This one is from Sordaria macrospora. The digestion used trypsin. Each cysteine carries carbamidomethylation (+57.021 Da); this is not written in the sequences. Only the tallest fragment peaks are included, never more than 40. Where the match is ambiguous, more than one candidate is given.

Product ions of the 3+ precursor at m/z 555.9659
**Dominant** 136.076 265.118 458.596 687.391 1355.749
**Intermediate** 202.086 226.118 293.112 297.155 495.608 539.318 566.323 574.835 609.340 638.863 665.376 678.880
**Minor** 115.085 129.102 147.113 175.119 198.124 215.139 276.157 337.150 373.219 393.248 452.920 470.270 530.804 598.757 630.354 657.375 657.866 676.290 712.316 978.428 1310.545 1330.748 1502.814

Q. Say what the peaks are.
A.
175.12,y1+
373.22,y3+
539.32,y9++
574.84,y10++
638.86,y11++
687.39,y12++
458.60,y12+++
1502.81,y13+
293.11,b2+
530.80,y9-NH3++
566.32,y10-NH3++
630.35,y11-NH3++
678.88,y12-NH3++
265.12,a2+
198.12,internal PQ-CO
226.12,internal PQ
297.16,internal PQA
136.08,immonium Y

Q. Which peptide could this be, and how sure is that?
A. YEPQAPPRPTRPTR 0.99